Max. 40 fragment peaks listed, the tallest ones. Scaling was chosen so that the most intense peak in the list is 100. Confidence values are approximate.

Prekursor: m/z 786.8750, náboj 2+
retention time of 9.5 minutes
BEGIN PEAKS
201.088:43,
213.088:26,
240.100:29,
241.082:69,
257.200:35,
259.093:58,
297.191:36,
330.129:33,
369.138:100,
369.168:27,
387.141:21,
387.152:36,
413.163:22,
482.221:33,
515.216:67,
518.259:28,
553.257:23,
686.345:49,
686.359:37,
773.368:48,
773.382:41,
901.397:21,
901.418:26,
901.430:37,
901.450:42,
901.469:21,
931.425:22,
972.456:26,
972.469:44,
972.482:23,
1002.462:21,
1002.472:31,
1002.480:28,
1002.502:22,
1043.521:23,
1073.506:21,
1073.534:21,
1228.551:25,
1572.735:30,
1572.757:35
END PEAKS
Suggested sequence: EEQLAAAKAQQEQE 0.90
PTMs: none
Monoisotopic mass: 1571.7427 Da
Matched intensity: 36%
Bonds covered: 5 of 13
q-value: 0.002
Peak identities:
BEGIN PEAKS
201.088:43 (?),
213.088:26 (?),
240.100:29 (?),
241.082:69 (b2-H2O),
257.200:35 (?),
259.093:58 (b2),
297.191:36 (?),
330.129:33 (?),
369.138:100 (b3-H2O),
369.168:27 (?),
387.141:21 (?),
387.152:36 (b3),
413.163:22 (?),
482.221:33 (b4-H2O),
515.216:67 (y4-H2O),
518.259:28 (?),
553.257:23 (b5-H2O),
686.345:49 (?),
686.359:37 (?),
773.368:48 (?),
773.382:41 (?),
901.397:21 (?),
901.418:26 (?),
901.430:37 (?),
901.450:42 (?),
901.469:21 (?),
931.425:22 (y8),
972.456:26 (?),
972.469:44 (?),
972.482:23 (?),
1002.462:21 (?),
1002.472:31 (?),
1002.480:28 (y9),
1002.502:22 (?),
1043.521:23 (?),
1073.506:21 (?),
1073.534:21 (y10),
1228.551:25 (?),
1572.735:30 (?),
1572.757:35 (precursor)
END PEAKS

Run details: The sample was prepared from Homo sapiens. Sample details: run type: fraction series; strain: IHW09090; material: HLA-homozygous B lymphoblastoid cells; medium: RPMI with 15% fetal bovine serum and sodium pyruvate; extract: HLA-DQ-bound peptides (SPVL3 antibody affinity eluate); fraction: RP-HPLC fraction 15. Which protease was used? None; the peptides were measured undigested. MS/MS acquired on TripleTOF 5600.